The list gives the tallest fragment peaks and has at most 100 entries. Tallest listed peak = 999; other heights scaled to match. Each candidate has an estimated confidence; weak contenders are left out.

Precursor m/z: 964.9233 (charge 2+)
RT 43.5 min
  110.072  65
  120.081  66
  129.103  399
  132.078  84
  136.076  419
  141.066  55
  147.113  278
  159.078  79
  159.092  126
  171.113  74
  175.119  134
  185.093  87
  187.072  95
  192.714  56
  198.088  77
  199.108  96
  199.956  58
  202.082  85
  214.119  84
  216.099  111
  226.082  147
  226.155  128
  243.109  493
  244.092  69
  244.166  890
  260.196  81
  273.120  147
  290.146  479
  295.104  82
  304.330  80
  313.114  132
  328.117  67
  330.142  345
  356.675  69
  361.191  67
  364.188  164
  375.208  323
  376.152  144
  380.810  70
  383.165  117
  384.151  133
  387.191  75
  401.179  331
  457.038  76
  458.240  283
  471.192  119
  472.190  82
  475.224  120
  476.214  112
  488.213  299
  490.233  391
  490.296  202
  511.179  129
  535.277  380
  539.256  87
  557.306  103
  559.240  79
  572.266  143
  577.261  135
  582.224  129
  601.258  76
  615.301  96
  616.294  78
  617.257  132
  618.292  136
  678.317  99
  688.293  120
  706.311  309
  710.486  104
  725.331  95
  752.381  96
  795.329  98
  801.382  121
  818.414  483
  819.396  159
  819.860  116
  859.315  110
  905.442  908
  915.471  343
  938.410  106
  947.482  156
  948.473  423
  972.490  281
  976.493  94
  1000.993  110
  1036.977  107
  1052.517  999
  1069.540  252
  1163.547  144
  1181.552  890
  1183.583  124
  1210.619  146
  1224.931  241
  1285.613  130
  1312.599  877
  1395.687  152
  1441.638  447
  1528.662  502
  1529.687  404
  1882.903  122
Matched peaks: 147.113 y1 +K, 244.166 y2 +P, 375.208 y3 +M, 490.233 y4 +D, 618.292 y5 +Q, 818.414 y7 +SL, 905.442 y8 +S, 1052.517 y9 +F, 1181.552 y10 +E, 1312.599 y11 +M, 1441.638 y12 +E, 1528.662 y13 +S, 159.078 b2 +AS, 273.120 b3 +N, 401.179 b4 +Q, 488.213 b5 +S, 617.257 b6 +E, 129.103 y1-H2O, 226.155 y2-H2O, 601.258 y5-NH3, 801.382 y7-NH3, 1163.547 y10-H2O, 819.860 y14-H2O^2, 141.066 b2-H2O, 383.165 b4-H2O, 384.151 b4-NH3, 198.088 int(QS-H2O), 202.082 int(SN), 216.099 int(QS), 243.109 int(NQ), 244.092 int(QD), 330.142 int(SNQ), 472.190 int(QDMP), 120.081 F immonium
Best candidate: ASNQSEMEFSSLQDMPK, almost certain, 99%
Mods: none; Formula: C79H125N21O31S2; Share of listed intensity explained: 53%; Bond coverage: 14 of 16; Protein match: Cell cycle and apoptosis regulator protein 2 (CCAR2, Q8N163); Position in protein: 677-693; Species: Homo sapiens; Precursor neutral mass: 1927.832 Da; Order not shown by the fragments: A1-S2, S11-L12

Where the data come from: Sample from Homo sapiens. Acquired with HCD fragmentation.